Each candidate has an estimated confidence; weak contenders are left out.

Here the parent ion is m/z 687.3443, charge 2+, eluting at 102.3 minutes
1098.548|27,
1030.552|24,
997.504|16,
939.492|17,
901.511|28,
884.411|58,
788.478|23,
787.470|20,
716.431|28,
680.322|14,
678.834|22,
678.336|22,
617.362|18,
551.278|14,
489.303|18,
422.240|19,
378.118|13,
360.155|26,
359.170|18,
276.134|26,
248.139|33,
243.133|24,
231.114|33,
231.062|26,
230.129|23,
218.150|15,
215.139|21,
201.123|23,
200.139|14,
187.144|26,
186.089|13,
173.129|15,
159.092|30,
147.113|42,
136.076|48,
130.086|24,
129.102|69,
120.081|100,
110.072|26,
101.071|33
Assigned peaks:
  147.113 y1 +K
  422.240 y3 +FQ
  551.278 y4 +E
  680.322 y5 +E
  884.411 y7 +GF
  997.504 y8 +L
  1098.548 y9 +T
  276.134 b2 +QF
  129.102 y1-H2O
  130.086 y1-NH3
  359.170 b3-H2O
  360.155 b3-NH3
  101.071 a1
  248.139 a2
  678.336 parent-H2O++
  678.834 parent-NH3++
  187.144 int. TL-CO
  215.139 int. TL
  120.081 immonium F
Best hit: QFTLGFEEFQK
Confidence in the match: good
Share of listed intensity explained: 56%
Backbone bonds with an ion: 7 of 10
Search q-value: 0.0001
Source protein: Presequence translocated-associated motor subunit PAM17, mitochondrial (NEMVEDRAFT_v1g243333, A7S783)
Location: 73-83
Order taken from the database: Q1-F2, G5-F6, F9-Q10

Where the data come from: Material from Nematostella vectensis was analysed. Cleaved with trypsin. Fragmentation by HCD; spectra measured on Q Exactive.